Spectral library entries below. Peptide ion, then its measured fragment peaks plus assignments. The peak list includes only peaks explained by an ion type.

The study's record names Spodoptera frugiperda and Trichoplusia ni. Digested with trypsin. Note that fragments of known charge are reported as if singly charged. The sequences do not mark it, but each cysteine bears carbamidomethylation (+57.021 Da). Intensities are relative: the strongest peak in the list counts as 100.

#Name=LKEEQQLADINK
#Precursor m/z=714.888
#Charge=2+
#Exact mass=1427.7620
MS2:
1187.5973:64% y10;
1055.5337:18% b9;
658.3439:10% y11 2+;
560.3036:36% y5;
374.2413:10% y3;
261.1556:20% y2;
242.1863:15% b2;
147.1129:11% y1;
129.1024:100% y1-H2O
Est. probability: 0.99

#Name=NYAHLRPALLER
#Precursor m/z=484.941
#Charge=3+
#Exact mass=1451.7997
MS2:
1338.7681:22% y11;
1175.7015:100% y10;
1104.6637:57% y9;
698.4221:13% y6;
579.8442:2% y10-NH3 2+;
544.3246:3% y9-NH3 2+;
427.7658:6% y7 2+;
349.1526:2% b3;
278.1145:6% b2;
250.1189:23% a2;
175.1195:8% y1;
136.0758:13% immonium Y
Est. probability: 0.99

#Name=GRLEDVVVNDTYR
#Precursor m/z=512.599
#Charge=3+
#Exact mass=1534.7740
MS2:
868.4900:7% b8;
866.4395:10% y7;
849.4076:2% y7-NH3;
840.4966:3% a8;
769.4210:76% b7;
767.3692:67% y6;
750.3420:11% y6-NH3;
749.3551:2% y6-H2O;
741.4262:20% a7;
670.3532:100% b6;
668.2999:82% y5;
651.2733:12% y5-NH3;
650.2851:2% y5-H2O;
642.3578:13% a6;
571.2839:71% b5;
554.2578:20% y4;
537.2350:2% y4-NH3;
536.2505:1% y4-H2O;
456.2571:3% b4;
439.2304:21% y3;
428.2635:3% a4;
422.2021:1% y3-NH3;
338.1823:5% y2;
331.1259:1% internal-NDT;
329.1449:1% internal-VND;
321.1563:3% y2-NH3;
286.1477:1% b5 2+;
230.0771:1% internal-ND;
199.1440:1% internal-VV;
175.1192:6% y1;
171.1497:3% internal-VV-CO;
158.0920:1% y1-NH3;
136.0759:2% immonium Y
Est. probability: 0.99

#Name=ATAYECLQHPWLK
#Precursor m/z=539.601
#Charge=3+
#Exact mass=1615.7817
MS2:
1444.7074:73% y11;
1373.6689:64% y10;
1210.6034:76% y9;
1192.5961:38% y9-H2O;
1081.5623:100% y8;
921.5295:31% y7;
808.4489:27% y6;
791.4259:15% y6-NH3;
680.3904:28% y5;
543.3298:94% y4;
453.1430:12% internal-YEC;
446.2750:12% y3;
402.1815:12% internal-CLQ;
397.2223:7% internal-PWL;
364.1500:6% internal-AYE;
293.1127:13% internal-YE;
290.0796:7% internal-EC;
272.0687:4% internal-EC-H2O;
265.1183:12% internal-YE-CO;
260.1966:16% y2;
235.1072:19% internal-AY;
226.1187:24% b3-H2O;
207.1131:40% internal-AY-CO;
173.0923:36% b2;
155.0818:33% b2-H2O;
147.1129:21% y1;
145.0974:58% a2;
136.0760:87% immonium Y;
133.0430:4% immonium C(cam);
130.0867:11% y1-NH3;
129.1020:8% y1-H2O
Est. probability: 0.99

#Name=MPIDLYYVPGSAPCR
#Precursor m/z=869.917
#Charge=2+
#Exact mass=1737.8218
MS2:
1510.7345:11% y13;
1397.6698:24% y12;
1282.6270:28% y11;
1169.5422:58% y10;
1006.4796:62% y9;
843.4186:33% y8;
744.3469:100% y7;
727.3182:9% y7-NH3;
602.3227:8% internal-PIDLY;
570.2985:5% b5;
542.3008:9% a5;
457.2140:19% b4;
439.2564:13% internal-PIDL;
432.2054:3% y3;
415.1786:5% y3-NH3;
342.1860:12% b3;
326.1718:35% internal-PID;
324.1747:3% b3-H2O;
211.1436:3% internal-PI;
201.1058:2% a2;
183.1497:3% internal-PI-CO;
136.0756:2% immonium Y
Est. probability: 0.99